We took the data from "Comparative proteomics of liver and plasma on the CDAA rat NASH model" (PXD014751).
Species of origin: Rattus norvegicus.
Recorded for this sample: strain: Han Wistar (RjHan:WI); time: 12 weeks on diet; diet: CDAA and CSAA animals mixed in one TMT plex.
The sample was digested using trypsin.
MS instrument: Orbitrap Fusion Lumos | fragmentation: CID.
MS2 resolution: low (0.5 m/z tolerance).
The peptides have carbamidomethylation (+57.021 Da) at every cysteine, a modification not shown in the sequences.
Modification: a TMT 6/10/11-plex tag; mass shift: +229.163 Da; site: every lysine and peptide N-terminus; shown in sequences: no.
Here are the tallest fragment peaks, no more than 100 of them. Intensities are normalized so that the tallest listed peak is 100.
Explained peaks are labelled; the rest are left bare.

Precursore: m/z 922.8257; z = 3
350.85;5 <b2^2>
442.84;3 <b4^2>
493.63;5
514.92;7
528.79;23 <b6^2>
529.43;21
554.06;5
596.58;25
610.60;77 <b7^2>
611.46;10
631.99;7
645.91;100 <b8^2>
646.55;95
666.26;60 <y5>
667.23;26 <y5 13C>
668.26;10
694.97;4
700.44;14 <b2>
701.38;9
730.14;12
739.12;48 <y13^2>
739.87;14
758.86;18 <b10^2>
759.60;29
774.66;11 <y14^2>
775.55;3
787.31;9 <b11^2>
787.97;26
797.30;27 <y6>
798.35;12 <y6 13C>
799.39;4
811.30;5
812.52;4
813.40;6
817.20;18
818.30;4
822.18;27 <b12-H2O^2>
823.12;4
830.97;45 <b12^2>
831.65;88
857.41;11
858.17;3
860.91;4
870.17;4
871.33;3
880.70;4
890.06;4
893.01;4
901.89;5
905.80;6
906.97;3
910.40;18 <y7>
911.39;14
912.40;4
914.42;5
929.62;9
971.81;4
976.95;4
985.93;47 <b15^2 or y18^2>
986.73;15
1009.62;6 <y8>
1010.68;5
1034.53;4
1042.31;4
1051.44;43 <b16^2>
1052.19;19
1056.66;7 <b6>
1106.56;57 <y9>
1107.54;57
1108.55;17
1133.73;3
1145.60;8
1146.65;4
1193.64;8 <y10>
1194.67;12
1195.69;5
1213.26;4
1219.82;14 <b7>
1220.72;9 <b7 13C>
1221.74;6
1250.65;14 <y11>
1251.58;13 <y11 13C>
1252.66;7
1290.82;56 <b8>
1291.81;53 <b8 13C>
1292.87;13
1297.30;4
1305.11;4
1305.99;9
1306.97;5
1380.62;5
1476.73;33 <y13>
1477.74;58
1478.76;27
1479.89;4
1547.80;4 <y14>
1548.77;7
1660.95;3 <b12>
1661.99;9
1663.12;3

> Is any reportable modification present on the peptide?
No, there is none to report.

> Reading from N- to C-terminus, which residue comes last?
Arginine, symbol R.

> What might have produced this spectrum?
LKPSTAYAPEGSPVLMPAYCR
How sure: confident

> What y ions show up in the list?
y5, y6, y7, y8, y9, y10, y11, y13 and y14.

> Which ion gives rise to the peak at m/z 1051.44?
That peak, m/z 1051.44, is b16^2: the first 16 residues (LKPSTAYAPEGSPVLM), charge 2+.

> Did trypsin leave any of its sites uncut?
Zero.

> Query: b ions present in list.
b2, b4, b6, b7, b8, b10, b11, b12 and b16.